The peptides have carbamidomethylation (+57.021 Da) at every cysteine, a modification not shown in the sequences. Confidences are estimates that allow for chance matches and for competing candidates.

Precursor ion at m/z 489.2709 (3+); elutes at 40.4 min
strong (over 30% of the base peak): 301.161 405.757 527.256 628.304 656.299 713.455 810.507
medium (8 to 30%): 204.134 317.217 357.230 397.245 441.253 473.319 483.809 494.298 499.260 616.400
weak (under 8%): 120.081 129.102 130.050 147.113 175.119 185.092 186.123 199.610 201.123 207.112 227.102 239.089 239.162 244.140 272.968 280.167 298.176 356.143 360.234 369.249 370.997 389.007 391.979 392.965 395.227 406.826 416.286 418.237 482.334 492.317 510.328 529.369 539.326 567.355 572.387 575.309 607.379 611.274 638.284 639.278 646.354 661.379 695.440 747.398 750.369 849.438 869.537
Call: RSGPEEPPSLVLGK
Est. probability: 99%
Runners-up: none in contention
Modifications: none
Formula: C64H108N18O21
Monoisotopic mass: 1464.7936 Da
Error: -1.9 ppm
Bond coverage: 12 of 13
Species: Homo sapiens
Observed mass: 1464.791 Da
Residues whose order the peaks leave open: R1-S2
Peak labels: y1 at 147.113; y2 at 204.134; y3 at 317.217; y4 at 416.286; y5 at 529.369; y6 at 616.400; y7 at 713.455; y7(2+) at 357.230; y8 at 810.507; y8(2+) at 405.757; b2 at 244.140; b3 at 301.161; b4(2+) at 199.610; b5 at 527.256; b6 at 656.299; y1-H2O at 129.102; y2-H2O at 186.123; y7-H2O at 695.440; y8-NH3(2+) at 397.245; y13-H2O(2+) at 646.354; b6-H2O at 638.284; b6-NH3 at 639.278; a5 at 499.260; a6 at 628.304; internal PS at 185.092; internal SL at 201.123; internal PE at 227.102; internal PSL-H2O at 280.167; internal PSL at 298.176; internal PEE at 356.143; internal PPSL at 395.227; internal PPSLV at 494.298; internal PSLVL at 510.328; internal PPSLVL at 607.379

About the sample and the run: The sample derives from Homo sapiens. Fragmentation used: HCD.